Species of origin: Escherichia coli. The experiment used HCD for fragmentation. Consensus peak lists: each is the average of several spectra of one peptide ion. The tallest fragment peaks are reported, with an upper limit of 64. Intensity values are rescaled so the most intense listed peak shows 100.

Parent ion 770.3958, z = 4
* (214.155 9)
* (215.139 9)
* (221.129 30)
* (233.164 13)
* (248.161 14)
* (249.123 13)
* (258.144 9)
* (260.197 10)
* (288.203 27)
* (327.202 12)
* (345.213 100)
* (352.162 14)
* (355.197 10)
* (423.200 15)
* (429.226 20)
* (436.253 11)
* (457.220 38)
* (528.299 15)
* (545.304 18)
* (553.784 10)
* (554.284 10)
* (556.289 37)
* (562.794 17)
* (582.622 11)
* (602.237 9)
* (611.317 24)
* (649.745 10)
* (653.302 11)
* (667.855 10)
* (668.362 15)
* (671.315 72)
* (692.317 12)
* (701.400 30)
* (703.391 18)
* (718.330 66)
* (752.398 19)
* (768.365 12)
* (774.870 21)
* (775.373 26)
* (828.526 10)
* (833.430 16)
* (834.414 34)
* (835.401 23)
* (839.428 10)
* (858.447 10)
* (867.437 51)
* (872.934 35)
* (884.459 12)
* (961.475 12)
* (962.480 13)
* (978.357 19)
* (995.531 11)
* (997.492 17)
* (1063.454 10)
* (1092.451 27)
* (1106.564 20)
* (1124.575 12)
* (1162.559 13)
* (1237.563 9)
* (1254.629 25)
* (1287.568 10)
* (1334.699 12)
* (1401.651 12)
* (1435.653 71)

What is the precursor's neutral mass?
Mass (neutral) 3077.554 Da, computed as (m/z − 1.00728) × 4.

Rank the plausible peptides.
1. TFAHVDPVKEPIPVIPTCHYMMGGIPTK [99%]

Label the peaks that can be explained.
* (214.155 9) [?]
* (215.139 9) [?]
* (221.129 30) [a2]
* (233.164 13) [?]
* (248.161 14) [y2]
* (249.123 13) [b2]
* (258.144 9) [internal KE]
* (260.197 10) [?]
* (288.203 27) [?]
* (327.202 12) [y3-H2O]
* (345.213 100) [y3]
* (352.162 14) [internal HVD]
* (355.197 10) [internal KEP]
* (423.200 15) [internal AHVD]
* (429.226 20) [a4]
* (436.253 11) [?]
* (457.220 38) [b4]
* (528.299 15) [a5]
* (545.304 18) [?]
* (553.784 10) [b10-H2O^2+]
* (554.284 10) [b10-H2O^2+ iso1]
* (556.289 37) [b5]
* (562.794 17) [b10^2+]
* (582.622 11) [?]
* (602.237 9) [internal PTCHY]
* (611.317 24) [b11^2+]
* (649.745 10) [?]
* (653.302 11) [b6-H2O]
* (667.855 10) [b12^2+]
* (668.362 15) [b12^2+ iso1]
* (671.315 72) [b6]
* (692.317 12) [?]
* (701.400 30) [?]
* (703.391 18) [?]
* (718.330 66) [y13^2+]
* (752.398 19) [?]
* (768.365 12) [b7]
* (774.870 21) [y14^2+]
* (775.373 26) [y14^2+ iso1]
* (828.526 10) [?]
* (833.430 16) [?]
* (834.414 34) [y8]
* (835.401 23) [?]
* (839.428 10) [?]
* (858.447 10) [?]
* (867.437 51) [b8]
* (872.934 35) [y16^2+]
* (884.459 12) [?]
* (961.475 12) [?]
* (962.480 13) [?]
* (978.357 19) [?]
* (995.531 11) [b9]
* (997.492 17) [y9]
* (1063.454 10) [?]
* (1092.451 27) [?]
* (1106.564 20) [y20^2+]
* (1124.575 12) [b10]
* (1162.559 13) [?]
* (1237.563 9) [y11]
* (1254.629 25) [?]
* (1287.568 10) [?]
* (1334.699 12) [b12]
* (1401.651 12) [?]
* (1435.653 71) [y13]